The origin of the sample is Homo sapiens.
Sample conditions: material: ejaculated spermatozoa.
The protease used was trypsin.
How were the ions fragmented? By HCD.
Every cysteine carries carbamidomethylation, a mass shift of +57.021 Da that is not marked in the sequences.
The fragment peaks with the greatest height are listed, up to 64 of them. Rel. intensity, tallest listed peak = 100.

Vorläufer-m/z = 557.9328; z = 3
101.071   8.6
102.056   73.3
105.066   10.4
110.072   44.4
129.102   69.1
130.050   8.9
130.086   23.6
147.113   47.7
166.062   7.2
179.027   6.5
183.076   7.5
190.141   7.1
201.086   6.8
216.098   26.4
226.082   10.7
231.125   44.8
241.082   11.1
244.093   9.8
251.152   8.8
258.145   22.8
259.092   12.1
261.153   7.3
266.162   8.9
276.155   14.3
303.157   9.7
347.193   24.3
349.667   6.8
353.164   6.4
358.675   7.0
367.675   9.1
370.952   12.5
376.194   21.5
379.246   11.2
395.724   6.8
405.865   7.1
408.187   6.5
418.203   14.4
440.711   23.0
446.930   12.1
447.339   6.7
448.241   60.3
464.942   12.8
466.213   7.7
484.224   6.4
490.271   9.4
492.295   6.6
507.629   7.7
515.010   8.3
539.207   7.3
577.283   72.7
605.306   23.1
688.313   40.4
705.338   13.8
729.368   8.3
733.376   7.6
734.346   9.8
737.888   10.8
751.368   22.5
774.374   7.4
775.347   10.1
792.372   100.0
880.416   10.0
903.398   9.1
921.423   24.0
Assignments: 792.372 y7; 102.056 imm. E; 577.283 y5; 129.102 y1-H2O; 448.241 y4; 147.113 y1; 110.072 imm. H; 688.313 y6-NH3; 216.098 int(SQ); 347.193 y3; 921.423 y8; 130.086 y1-NH3; 605.306 b5-NH3; 440.711 b7(2+); 258.145 y2-H2O; 751.368 b6; 376.194 b6(2+); 276.155 y2; 705.338 y6; 259.092 int(EE); 379.246 b3; 241.082 int(EE-H2O); 226.082 int(EN-H2O); 775.347 y7-NH3; 880.416 b7; 244.093 int(EN); 734.346 b6-NH3; 303.157 b5-NH3(2+); 490.271 b4-H2O; 367.675 b6-NH3(2+); 903.398 y8-H2O; 266.162 b2; 251.152 int(HL); 101.071 imm. Q; 183.076 int(AE-H2O); 774.374 y7-H2O; 201.086 int(AE); 484.224 b8(2+)
Leading candidate: KHLENEESQETAEK, very high, 99%
Modifications: none
Monoisotopic mass: 1670.7748 Da
Precursor error: +1.1 ppm
Explained intensity: 78%
From protein: Protein FAM170A (FAM170A, A1A519)
Residues: 8-21
Taxon: Homo sapiens
Order taken from the database: K1-H2, E4-E6